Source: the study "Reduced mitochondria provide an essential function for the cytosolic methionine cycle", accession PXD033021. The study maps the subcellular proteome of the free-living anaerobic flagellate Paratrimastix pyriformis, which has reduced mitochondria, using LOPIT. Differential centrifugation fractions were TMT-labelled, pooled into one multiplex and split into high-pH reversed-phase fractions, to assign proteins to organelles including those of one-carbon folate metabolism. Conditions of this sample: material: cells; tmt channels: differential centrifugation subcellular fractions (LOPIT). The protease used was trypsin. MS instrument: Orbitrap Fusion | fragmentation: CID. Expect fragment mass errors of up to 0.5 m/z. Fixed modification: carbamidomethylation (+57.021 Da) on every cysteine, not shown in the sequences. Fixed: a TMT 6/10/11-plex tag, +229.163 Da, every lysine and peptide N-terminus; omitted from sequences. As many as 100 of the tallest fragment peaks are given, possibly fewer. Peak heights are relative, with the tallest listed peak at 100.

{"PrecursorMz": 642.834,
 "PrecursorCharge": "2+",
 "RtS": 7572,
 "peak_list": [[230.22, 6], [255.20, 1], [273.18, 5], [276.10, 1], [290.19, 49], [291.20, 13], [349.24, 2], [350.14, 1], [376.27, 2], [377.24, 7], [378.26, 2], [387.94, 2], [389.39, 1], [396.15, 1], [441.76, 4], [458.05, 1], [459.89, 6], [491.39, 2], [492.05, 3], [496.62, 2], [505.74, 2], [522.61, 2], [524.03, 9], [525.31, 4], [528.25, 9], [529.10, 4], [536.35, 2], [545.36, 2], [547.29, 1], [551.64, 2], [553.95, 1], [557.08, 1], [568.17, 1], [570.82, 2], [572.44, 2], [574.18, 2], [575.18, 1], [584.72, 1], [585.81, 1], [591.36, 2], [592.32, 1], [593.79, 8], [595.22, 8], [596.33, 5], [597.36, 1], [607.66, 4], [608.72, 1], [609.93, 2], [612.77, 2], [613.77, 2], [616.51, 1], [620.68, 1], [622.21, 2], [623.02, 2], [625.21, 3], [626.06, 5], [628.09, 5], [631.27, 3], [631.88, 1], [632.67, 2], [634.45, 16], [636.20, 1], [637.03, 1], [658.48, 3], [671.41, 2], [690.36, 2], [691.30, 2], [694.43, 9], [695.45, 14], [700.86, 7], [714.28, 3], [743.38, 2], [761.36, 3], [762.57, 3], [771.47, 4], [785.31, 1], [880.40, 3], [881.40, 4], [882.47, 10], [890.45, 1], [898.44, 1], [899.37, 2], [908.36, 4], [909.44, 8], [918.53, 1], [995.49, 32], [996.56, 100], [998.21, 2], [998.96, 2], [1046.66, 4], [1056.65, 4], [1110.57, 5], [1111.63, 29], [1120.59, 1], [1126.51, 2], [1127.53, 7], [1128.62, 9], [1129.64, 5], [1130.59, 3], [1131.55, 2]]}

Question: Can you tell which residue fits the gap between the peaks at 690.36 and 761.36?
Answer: The gap amounts to 71.00; the matching residue is alanine (A) at residue mass 71.04.

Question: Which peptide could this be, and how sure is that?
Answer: FFAVWDDR - very high, 99%

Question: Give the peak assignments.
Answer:
273.18 → y2-17
290.19 → y2
349.24 → a1
377.24 → b1
378.26 → b1 13C
574.18 → y4-17
591.36 → y4
595.22 → b3
690.36 → y5
694.43 → b4
761.36 → y6
880.40 → b5
908.36 → y7
995.49 → b6
1110.57 → b7

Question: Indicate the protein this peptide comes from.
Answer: Flagellar protofilament ribbon protein rib74 (PAPYR_6646, A0ABQ8UEV6), residues 243 to 250.

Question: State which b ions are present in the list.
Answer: b1, b3, b4, b5, b6 and b7.

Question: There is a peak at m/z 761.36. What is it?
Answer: The ion observed at m/z 761.36 is y6. It represents the last 6 residues (AVWDDR), charge 1+.